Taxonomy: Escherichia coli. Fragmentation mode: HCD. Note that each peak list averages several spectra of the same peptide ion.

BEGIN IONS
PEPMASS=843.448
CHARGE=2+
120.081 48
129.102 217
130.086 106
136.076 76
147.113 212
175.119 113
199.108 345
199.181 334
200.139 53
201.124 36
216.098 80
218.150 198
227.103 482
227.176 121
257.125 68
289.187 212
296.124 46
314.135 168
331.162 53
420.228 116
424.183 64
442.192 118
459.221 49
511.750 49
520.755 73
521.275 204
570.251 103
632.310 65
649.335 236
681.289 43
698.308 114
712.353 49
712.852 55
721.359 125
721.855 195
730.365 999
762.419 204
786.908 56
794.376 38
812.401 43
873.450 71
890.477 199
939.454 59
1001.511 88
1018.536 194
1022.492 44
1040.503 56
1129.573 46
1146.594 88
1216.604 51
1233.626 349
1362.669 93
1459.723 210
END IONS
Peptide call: LLPESQQQIQTMAAK [99%]
Elemental formula: C72H124N20O24S; Matched intensity: 88%; Bond coverage: 14 of 14; Organism: Escherichia coli; Residues the ladder does not order: none
Ions assigned:
mz,ion
147.113,y1
218.150,y2
289.187,y3
420.228,y4
521.275,y5
649.335,y6
762.419,y7
890.477,y8
1018.536,y9
1146.594,y10
1233.626,y11
1362.669,y12
1459.723,y13
730.365,y13^2
786.908,y14^2
227.176,b2
129.102,y1-18
130.086,y1-17
200.139,y2-18
201.124,y2-17
632.310,y6-17
873.450,y8-17
1001.511,y9-17
1129.573,y10-17
1216.604,y11-17
721.359,y13-18^2
721.855,y13-17^2
199.181,a2
199.108,int. PE-28
216.098,int. SQ
227.103,int. PE
257.125,int. QQ
296.124,int. PES-18
314.135,int. PES
442.192,int. PESQ
570.251,int. PESQQ
698.308,int. PESQQQ